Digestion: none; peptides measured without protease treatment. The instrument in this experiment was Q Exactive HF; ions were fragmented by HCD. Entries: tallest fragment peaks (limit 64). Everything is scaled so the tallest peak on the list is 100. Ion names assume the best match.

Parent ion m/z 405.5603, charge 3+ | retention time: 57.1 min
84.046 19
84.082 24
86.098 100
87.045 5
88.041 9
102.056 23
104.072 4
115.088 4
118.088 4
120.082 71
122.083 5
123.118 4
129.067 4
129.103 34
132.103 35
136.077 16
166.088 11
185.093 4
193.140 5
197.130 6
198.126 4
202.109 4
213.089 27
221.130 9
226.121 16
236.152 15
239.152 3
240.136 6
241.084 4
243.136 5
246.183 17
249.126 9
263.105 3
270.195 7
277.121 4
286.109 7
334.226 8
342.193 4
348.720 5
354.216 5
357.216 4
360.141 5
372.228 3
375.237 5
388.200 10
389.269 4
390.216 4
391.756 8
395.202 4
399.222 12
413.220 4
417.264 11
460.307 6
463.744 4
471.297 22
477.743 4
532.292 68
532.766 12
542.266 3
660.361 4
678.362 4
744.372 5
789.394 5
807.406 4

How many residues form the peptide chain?
Its length is 10 residues.

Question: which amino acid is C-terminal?
Valine, V.

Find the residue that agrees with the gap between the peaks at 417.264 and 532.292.
Gap 115.028: aspartate (D), residue mass 115.027.

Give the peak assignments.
[(86.098, "immonium L/I"), (120.082, "immonium F"), (532.292, "b4"), (213.089, "int(DP)"), (84.082, "immonium K-NH3"), (471.297, "y4"), (84.046, "immonium Q-NH3"), (246.183, "y2"), (226.121, "int(PQ)"), (236.152, "y4++"), (417.264, "b3"), (88.041, "immonium D"), (270.195, "b2"), (354.216, "int(PQK)"), (744.372, "b6"), (185.093, "int(DP-CO)"), (118.088, "y1"), (198.126, "int(PQ-CO)"), (389.269, "a3"), (357.216, "y3-NH3"), (342.193, "y6++"), (263.105, "int(FD)")]

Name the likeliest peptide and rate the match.
RLFDPDPQKV
Estimated probability: 0.99

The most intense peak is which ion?
m/z 86.098 is immonium L/I: the immonium ion of leucine or isoleucine.